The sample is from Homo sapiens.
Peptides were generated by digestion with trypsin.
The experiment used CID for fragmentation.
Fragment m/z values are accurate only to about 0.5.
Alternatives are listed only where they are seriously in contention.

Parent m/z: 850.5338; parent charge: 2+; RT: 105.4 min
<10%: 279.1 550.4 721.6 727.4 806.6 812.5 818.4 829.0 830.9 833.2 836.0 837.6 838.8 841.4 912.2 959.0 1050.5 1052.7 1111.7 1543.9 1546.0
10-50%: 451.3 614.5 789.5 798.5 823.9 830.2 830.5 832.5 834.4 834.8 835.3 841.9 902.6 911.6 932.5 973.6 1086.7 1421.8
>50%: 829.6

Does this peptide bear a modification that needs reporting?
Yes, the peptide bears a TMTpro tag on the N-terminus and a TMTpro tag on K10.

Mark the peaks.
  451.3 y1+ +K(tmtpro)
  614.5 y2+ +Y
  727.4 y3+ +L
  798.5 y4+ +A
  911.6 y5+ +L
  1111.7 y7+ +SL
  789.5 b5+
  902.6 b6+ +L
  973.6 b7+ +A
  1086.7 b8+ +L

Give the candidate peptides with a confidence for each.
(tmtpro)-ANVSLLALYK(tmtpro), very strong, 99%

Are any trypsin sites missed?
No missed sites.

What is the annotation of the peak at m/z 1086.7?
m/z 1086.7 = b8+; the first 8 residues (ANVSLLAL), charge 1+.

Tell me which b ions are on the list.
b5, b6, b7 and b8.

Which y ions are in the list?
y1, y2, y3, y4, y5 and y7.